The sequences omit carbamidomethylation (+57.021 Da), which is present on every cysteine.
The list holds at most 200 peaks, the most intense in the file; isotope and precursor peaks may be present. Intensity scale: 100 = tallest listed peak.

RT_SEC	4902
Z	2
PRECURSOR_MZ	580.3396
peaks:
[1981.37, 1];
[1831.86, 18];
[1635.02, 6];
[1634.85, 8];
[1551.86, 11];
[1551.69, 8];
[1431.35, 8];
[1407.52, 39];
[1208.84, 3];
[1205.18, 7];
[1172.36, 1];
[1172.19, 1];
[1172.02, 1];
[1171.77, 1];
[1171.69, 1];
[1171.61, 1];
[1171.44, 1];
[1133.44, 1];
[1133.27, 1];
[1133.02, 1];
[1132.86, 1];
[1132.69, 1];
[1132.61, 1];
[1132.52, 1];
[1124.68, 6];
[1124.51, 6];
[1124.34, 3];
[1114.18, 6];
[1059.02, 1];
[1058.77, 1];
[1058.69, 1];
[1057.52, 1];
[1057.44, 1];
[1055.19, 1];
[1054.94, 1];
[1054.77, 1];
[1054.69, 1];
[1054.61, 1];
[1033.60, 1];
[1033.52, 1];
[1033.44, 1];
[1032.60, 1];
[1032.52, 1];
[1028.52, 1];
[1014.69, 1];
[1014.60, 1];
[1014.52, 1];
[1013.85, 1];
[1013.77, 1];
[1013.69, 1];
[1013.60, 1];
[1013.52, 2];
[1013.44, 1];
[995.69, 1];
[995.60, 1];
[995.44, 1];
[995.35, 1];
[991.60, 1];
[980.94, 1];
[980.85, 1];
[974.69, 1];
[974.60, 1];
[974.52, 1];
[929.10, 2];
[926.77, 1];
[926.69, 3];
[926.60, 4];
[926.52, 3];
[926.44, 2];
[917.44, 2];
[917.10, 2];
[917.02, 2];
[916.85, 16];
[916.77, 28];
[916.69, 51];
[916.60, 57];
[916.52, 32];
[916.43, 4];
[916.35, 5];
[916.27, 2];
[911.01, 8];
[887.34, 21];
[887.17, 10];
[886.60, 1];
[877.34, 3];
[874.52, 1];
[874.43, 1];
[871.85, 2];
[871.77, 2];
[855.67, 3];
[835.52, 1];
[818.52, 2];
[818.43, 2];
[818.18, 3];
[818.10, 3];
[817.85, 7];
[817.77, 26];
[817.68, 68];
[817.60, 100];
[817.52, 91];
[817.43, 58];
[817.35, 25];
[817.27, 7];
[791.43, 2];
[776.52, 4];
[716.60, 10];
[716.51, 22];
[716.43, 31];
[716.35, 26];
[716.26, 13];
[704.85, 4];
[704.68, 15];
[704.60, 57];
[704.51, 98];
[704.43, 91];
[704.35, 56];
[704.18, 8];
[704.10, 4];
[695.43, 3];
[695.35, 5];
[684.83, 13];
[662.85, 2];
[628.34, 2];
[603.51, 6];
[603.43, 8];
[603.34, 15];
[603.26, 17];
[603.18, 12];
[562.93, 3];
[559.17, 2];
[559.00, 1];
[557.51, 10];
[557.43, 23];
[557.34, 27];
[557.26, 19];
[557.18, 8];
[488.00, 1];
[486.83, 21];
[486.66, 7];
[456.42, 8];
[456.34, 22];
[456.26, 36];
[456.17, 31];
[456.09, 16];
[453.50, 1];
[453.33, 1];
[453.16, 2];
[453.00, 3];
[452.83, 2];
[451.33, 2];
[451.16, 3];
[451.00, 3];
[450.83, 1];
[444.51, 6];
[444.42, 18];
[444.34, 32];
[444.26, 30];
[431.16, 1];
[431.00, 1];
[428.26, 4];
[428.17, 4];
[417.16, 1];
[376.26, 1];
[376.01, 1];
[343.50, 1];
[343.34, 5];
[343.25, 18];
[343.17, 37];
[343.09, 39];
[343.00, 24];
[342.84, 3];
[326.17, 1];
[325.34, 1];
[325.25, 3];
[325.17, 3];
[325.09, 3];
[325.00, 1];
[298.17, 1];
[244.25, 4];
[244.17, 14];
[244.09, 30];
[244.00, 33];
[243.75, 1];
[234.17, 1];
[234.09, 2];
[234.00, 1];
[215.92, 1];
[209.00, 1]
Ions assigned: 444.34 = y4, 557.34 = y5, 704.51 = y6, 817.60 = y7, 916.60 = y8, 244.00 = b2, 343.09 = b3, 456.26 = b4, 603.26 = b5, 716.43 = b6, 926.60 = b8, 325.17 = b3-18, 428.26 = a4
ID: DQVIFLPISK (near certain)
Mods: none | Chemical formula: C55H90N12O15 | Precursor mass error: -0.2 ppm | Cleavages seen: 6 of 9 | Protein match: EDD, DegV family domain protein (TS59_0754, A0AAE2EIR6) | Residues: 81-90 | Measured neutral mass: 1158.665 Da

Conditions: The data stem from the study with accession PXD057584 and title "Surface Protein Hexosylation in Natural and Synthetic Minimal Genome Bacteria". Species in the dataset: Mycoplasmoides genitalium G37 and Mycoplasma mycoides subsp. capri str. GM12. The study tests whether the surface protein hexosylation system, which uses hexoses cleaved from exogenous oligosaccharides, is conserved in minimal-genome mycoplasmas, including the synthetic minimal bacterium JCVI-Syn3A. Membrane-enriched proteins were digested and analysed by LC-MS/MS to find hexosylated peptides and sites. Stationary-phase cells grown in SP4 with maltose, PBS-washed, osmotically lysed, membranes pelleted at 36,000 x g; Rapigest, reduction/alkylation, trypsin/Lys-C digest, C18 cleanup; nanoLC C18 on Orbitrap Velos Pro, top-18 CID DDA. Recorded for this sample: strain: JCVI-Syn3A; material: membrane-enriched cell fraction; genotype: synthetic minimal genome; medium: SP4 medium with 3 mg/mL maltose; time: stationary phase; extract: trypsin/Lys-C digest, C18 cleanup. The proteins were cleaved with trypsin. The instrument used was LTQ Orbitrap Velos Pro. Fragment m/z values are accurate only to about 0.5.